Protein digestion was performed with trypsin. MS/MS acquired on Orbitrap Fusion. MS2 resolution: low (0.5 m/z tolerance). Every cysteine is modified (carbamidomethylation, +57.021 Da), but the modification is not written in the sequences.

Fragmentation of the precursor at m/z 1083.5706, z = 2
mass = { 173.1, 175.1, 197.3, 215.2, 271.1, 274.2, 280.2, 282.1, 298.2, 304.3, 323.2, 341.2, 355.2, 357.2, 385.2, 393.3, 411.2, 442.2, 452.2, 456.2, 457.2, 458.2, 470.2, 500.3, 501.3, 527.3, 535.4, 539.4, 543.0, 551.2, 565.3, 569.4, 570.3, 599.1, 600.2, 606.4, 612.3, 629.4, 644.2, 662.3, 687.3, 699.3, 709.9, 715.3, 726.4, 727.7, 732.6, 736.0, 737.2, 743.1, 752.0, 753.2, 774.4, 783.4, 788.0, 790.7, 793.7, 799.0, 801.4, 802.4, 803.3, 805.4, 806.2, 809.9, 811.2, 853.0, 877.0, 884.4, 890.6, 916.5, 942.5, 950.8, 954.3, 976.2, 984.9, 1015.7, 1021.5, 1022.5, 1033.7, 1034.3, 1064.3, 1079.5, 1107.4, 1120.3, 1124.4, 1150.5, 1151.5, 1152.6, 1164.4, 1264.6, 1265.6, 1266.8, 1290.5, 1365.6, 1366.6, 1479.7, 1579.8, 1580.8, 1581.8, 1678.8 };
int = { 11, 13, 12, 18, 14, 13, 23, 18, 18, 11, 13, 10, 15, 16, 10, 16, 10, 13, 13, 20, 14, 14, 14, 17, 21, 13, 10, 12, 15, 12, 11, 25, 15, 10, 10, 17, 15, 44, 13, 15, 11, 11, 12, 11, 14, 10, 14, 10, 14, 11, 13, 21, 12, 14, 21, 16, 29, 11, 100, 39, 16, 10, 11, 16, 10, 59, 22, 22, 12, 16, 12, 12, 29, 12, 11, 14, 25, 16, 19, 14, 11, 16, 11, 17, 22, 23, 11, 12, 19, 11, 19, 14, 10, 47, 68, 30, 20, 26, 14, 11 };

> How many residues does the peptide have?
Length: 20 residues.

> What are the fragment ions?
- 175.1: y1
- 274.2: y2
- 500.3: y4
- 629.4: y5
- 916.5: y8
- 1079.5: y9
- 1150.5: y10
- 1264.6: y11
- 1365.6: y12
- 1579.8: y14
- 1678.8: y15
- 890.6: y16++
- 215.2: b2
- 612.3: y5-NH3
- 298.2: b3-H2O
- 470.2: b5-H2O
- 884.4: b9-H2O
- 783.4: b8-H2O or y7-H2O
- 801.4: y7 or b8
- 1151.5: y10 isotope

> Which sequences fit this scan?
1. LTTATVTLTNAYDGDELLVR (99%)

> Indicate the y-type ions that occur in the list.
y1, y2, y4, y5, y8, y9, y10, y11, y12, y14, y15 and y16.